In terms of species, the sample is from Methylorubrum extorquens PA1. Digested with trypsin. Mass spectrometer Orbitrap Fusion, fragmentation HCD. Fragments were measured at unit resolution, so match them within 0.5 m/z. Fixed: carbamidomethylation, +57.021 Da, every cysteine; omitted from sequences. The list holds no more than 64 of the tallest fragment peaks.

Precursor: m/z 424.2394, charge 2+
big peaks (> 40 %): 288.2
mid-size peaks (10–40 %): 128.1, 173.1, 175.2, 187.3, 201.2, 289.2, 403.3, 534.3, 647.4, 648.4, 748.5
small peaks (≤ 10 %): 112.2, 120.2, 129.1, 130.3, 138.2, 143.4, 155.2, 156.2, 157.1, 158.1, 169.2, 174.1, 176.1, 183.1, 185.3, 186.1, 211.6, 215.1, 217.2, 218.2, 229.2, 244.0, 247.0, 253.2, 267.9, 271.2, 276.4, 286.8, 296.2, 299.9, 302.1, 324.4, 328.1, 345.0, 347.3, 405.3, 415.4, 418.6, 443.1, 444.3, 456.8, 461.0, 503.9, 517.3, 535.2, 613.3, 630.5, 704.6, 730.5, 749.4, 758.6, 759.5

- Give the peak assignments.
  175.2 is y1, 288.2 is y2, 403.3 is y3, 534.3 is y4, 647.4 is y5, 748.5 is y6, 201.2 is b2, 271.2 is y2-NH3, 517.3 is y4-NH3, 183.1 is b2-H2O, 296.2 is b3-H2O, 173.1 is a2, 415.4 is precursor-H2O++, 535.2 is y4 isotope, 648.4 is y5 isotope, 749.4 is y6 isotope

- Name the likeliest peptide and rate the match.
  {"VTIMDLR": "very strong, 99%"}

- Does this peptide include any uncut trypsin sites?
  Zero missed sites.

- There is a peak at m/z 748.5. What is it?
  m/z 748.5 is labelled y6, which refers to the last 6 residues (TIMDLR), charge 1+.

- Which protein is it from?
  GcrA cell cycle regulator (BK022_06290, A0A1S1P2Y4), residues 119 to 125.